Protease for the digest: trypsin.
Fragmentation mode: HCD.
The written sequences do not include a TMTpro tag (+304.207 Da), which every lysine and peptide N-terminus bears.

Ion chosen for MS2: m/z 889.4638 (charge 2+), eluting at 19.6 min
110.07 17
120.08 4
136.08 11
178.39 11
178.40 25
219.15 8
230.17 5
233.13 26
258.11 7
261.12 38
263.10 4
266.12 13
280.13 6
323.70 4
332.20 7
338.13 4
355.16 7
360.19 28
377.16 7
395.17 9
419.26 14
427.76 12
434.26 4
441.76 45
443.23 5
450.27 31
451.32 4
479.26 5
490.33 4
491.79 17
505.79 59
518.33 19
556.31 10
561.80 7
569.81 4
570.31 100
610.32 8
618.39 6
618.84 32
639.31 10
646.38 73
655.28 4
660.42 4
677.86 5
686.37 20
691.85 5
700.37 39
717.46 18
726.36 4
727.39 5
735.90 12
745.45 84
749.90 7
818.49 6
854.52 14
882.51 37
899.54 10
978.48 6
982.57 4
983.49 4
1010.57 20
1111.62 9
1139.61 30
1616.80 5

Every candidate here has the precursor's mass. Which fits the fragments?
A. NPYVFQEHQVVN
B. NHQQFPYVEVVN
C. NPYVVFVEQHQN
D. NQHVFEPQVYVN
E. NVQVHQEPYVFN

Candidate E. b and y ions with a match: 1 for A, 3 for B, 3 for C, 1 for D and 14 for E.

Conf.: 99%
Labelled peaks:
570.31	b7(2+)
745.45	b4
646.38	b3
505.79	b6(2+)
700.37	b9(2+)
261.12	PY internal
882.51	b5
618.84	b8(2+)
1139.61	b7
360.19	PYV internal
233.13	PY-CO internal
1010.57	b6
518.33	b2
717.46	a4
110.07	Imm-H
419.26	b1
854.52	a5
266.12	HQ internal
136.08	Imm-Y
639.31	y5
1111.62	a7
395.17	HQE internal
610.32	b8-NH3(2+)
377.16	HQE-H2O internal
749.90	b10(2+)
561.80	b7-NH3(2+)
258.11	QE internal
355.16	QEP internal
280.13	y2
618.39	a3
691.85	b9-NH3(2+)
490.33	a2
120.08	Imm-F
982.57	a6
263.10	y2-NH3